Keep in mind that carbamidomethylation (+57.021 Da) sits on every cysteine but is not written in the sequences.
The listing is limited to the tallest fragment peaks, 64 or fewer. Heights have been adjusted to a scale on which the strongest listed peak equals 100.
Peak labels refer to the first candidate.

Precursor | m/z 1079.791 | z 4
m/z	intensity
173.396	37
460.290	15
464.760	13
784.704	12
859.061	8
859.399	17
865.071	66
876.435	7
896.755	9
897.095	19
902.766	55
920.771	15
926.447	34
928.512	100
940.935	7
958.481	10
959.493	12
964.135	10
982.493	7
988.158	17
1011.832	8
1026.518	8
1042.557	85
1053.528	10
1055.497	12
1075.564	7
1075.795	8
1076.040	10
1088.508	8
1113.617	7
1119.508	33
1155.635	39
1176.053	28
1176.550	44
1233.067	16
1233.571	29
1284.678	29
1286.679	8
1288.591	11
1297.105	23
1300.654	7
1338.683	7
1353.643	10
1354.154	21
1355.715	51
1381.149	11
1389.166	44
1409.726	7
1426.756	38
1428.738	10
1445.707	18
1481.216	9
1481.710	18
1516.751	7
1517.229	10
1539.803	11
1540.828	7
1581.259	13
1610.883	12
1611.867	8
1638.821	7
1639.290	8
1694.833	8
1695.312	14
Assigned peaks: 928.512: y8 | 1042.557: y9 | 865.071: b22^3+ | 902.766: b23^3+ | 1355.715: y12 | 1389.166: b24^2+ | 1176.550: b20^2+ M+1 | 1155.635: y10 | 1426.756: y13 | 926.447: b24^3+ | 1119.508: b19^2+ | 1284.678: y11 | 1233.571: b21^2+ M+1 | 1176.053: b20^2+ | 1297.105: b22^2+ | 1354.154: b23^2+ M+1 | 1445.707: b25^2+ | 1481.710: b26^2+ M+1 | 1233.067: b21^2+ | 460.290: y4 | 1581.259: b28^2+ | 464.760: y8^2+ | 1610.883: y15 | 1288.591: b22-NH3^2+ | 964.135: b25^3+ | 1353.643: b23^2+ | 1481.216: b26^2+ | 1694.833: b30^2+ | 1338.683: y12-NH3 | 940.935: b16^2+ | 1516.751: b27^2+ | 1409.726: y13-NH3 | 982.493: b9-H2O | 876.435: b15^2+
Proposed peptide: ERVEQSLASIWHGEEENDQLNQLAIAAELNPEEISVVR
Confidence: high
Calculated monoisotopic mass: 4315.1357 Da
Bonds covered: 15 of 37
Source protein: NAD-specific glutamate dehydrogenase (gdhB, A0A0D8FYP6)
Position in protein: 613-650
Taxon: Ferrimicrobium acidiphilum
Neutral mass: 4315.135 Da

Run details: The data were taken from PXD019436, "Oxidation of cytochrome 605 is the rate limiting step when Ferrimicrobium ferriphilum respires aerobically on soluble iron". Sample: Ferrimicrobium acidiphilum DSM 19497. The enzyme used for digestion was trypsin. MS/MS on Orbitrap Fusion, fragmentation by HCD.